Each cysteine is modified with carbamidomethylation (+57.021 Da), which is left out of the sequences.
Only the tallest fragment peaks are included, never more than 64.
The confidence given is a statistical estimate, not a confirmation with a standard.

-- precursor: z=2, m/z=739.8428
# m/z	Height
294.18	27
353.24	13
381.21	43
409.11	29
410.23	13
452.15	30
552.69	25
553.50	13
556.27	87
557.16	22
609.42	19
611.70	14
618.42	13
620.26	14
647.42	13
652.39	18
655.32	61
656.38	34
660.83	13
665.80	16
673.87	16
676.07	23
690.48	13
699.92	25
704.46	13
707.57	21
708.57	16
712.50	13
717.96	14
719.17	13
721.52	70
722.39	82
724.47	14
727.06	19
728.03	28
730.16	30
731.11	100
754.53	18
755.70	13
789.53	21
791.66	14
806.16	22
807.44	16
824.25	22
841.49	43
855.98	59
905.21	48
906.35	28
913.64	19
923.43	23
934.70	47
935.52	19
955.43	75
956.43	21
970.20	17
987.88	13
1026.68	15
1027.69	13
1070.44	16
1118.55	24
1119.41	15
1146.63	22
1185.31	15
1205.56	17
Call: GTDSYNSVVFDFK, probability 99%
PTMs: none | Monoisotopic mass: 1477.6725 Da | Precursor mass error: -1.0 ppm | Intensity explained: 39% | Order not fixed by the main ion series: G1-T2, F12-K13
Interpreted peaks: 294.18 is y2 +FK, 409.11 is y3 +D, 556.27 is y4 +F, 655.32 is y5 +V, 754.53 is y6 +V, 841.49 is y7 +S, 955.43 is y8 +N, 1118.55 is y9 +Y, 1205.56 is y10 +S, 660.83 is y11++ +D, 824.25 is b8, 923.43 is b9 +V, 1070.44 is b10 +F, 620.26 is b6-H2O, 731.11 is precursor-H2O++, 557.16 is y4 iso1, 656.38 is y5 iso1, 956.43 is y8 iso1, 1119.41 is y9 iso1

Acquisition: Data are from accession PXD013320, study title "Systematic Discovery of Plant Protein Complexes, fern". The sample under study is from Ceratopteris richardii. Sample details: run type: fraction series; material: frond extract; extract: native extract, size exclusion chromatography. Enzyme used for proteolysis: trypsin. Mass spectrometer used: Orbitrap Fusion. Fragments were measured at unit resolution, so match them within 0.5 m/z.